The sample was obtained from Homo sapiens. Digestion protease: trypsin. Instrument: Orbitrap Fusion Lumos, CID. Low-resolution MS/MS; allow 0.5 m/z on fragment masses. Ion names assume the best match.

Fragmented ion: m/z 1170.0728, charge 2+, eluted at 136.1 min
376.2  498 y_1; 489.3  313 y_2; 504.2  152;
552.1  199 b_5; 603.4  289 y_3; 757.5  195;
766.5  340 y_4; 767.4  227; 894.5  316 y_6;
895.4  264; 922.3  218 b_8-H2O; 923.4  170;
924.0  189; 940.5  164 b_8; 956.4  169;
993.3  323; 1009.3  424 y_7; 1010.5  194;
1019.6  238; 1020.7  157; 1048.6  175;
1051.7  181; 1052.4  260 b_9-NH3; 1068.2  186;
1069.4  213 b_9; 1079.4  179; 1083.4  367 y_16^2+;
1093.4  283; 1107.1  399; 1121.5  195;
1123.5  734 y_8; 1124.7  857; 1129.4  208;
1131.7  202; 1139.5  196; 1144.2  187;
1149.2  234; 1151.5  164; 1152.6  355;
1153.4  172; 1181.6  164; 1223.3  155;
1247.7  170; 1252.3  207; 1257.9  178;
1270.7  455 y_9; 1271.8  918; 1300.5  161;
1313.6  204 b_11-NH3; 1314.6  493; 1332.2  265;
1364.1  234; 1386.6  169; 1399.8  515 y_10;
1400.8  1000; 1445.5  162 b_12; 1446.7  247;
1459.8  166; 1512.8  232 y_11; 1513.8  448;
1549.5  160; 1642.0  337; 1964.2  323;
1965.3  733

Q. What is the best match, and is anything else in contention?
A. {"SSYDVFQLEFNDGAYNIK(tmt)": 0.99}

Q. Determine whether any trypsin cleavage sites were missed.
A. None present.

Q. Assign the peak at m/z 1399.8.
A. The peak at m/z 1399.8 is y_10: the last 10 residues (EFNDGAYNIK), charge 1+.

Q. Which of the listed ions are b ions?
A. b5, b8, b9 and b12.